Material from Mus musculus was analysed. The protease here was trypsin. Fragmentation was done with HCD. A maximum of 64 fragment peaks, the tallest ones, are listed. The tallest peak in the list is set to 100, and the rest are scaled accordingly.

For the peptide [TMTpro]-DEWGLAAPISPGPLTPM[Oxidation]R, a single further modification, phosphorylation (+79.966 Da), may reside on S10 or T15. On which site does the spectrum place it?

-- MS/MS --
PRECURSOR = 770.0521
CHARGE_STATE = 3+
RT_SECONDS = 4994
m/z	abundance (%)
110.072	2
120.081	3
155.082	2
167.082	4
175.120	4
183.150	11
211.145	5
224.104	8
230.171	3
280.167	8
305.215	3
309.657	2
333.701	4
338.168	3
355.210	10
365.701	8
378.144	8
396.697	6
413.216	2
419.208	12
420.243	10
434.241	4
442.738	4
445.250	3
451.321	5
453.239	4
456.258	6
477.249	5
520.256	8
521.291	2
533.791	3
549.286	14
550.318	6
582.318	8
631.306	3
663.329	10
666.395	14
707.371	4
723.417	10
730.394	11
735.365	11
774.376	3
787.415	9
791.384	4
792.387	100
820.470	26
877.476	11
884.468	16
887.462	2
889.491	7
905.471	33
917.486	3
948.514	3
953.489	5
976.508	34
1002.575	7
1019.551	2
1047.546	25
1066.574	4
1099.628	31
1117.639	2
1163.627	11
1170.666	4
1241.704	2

The site is S10, and the peptide is written [TMTpro]-DEWGLAAPIS[Phospho]PGPLTPM[Oxidation]R. What is seen for y6 at 730.394, y7 at 787.415 and y8 at 884.468 fits S10 and does not fit T15.

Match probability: 99%
Fragment ions: [(792.387, "b4"), (976.508, "b6"), (905.471, "b5"), (820.470, "y8-CH4SO"), (1047.546, "b7"), (884.468, "y8"), (666.395, "y6-CH4SO"), (549.286, "b2"), (419.208, "y3"), (1163.627, "y11-H3PO4"), (183.150, "internal PI-CO"), (735.365, "b3"), (730.394, "y6"), (877.476, "a5"), (723.417, "y7-CH4SO"), (355.210, "y3-CH4SO"), (420.243, "b1"), (787.415, "y7"), (520.256, "y4"), (378.144, "internal PIS[Phospho]"), (582.318, "y11-H3PO4^2"), (365.701, "y6^2"), (456.258, "y4-CH4SO"), (477.249, "y9-H3PO4^2"), (211.145, "internal PI"), (953.489, "y9-H3PO4"), (175.120, "y1"), (707.371, "a3"), (1066.574, "y10-H3PO4"), (442.738, "y8^2"), (333.701, "y6-CH4SO^2"), (948.514, "a6"), (305.215, "cleaved tag"), (533.791, "y10-H3PO4^2"), (774.376, "b4-H2O"), (631.306, "y11^2"), (887.462, "b5-H2O"), (521.291, "a2"), (155.082, "internal PG"), (1019.551, "a7")]